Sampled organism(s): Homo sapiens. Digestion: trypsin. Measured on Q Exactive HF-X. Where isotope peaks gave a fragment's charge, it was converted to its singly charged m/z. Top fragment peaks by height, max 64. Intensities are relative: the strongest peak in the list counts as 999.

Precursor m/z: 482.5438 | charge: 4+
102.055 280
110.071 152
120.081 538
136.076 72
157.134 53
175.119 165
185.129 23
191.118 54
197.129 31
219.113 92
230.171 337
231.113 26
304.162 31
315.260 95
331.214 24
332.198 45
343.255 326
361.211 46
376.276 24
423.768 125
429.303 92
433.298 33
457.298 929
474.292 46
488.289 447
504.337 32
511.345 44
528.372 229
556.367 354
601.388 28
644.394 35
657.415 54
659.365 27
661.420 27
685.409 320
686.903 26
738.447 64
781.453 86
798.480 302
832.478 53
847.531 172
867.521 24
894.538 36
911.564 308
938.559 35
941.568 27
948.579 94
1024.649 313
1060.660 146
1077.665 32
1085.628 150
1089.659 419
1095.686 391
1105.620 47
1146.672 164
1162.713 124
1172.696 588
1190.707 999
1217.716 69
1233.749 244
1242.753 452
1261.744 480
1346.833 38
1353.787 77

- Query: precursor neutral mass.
  1926.146 Da, the result of (m/z minus 1.00728) times 4.

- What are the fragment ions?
  - 175.119: y1
- 304.162: y2
- 661.420: y3
- 331.214: y3^2
- 798.480: y4
- 911.564: y5
- 1024.649: y6
- 1095.686: y7
- 1242.753: y8
- 343.255: b1
- 457.298: b2
- 556.367: b3
- 685.409: b4
- 832.478: b5
- 644.394: y3-NH3
- 781.453: y4-NH3
- 894.538: y5-NH3
- 1077.665: y7-H2O
- 1353.787: y9-H2O
- 315.260: a1
- 429.303: a2
- 528.372: a3
- 657.415: a4
- 157.134: int(AL-CO)
- 185.129: int(AL)
- 191.118: int(FA-CO)
- 219.113: int(FA)
- 332.198: int(FAL)
- 102.055: immonium E
- 110.071: immonium H
- 120.081: immonium F
- 230.171: intact tag

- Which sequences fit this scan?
  [+229.1629]-LNVEFALIHK[+229.1629]ER
Certainty: 99%

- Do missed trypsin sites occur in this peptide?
  Number missed: 1, directly after K10.

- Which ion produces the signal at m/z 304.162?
  mz=304.162; ion=y2; description=the last 2 residues (ER), charge 1+

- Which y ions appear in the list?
  y1, y2, y3, y4, y5, y6, y7 and y8.

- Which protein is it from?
  Ribose-phosphate pyrophosphokinase 2 (PRPS2, P11908), residues 185 to 196.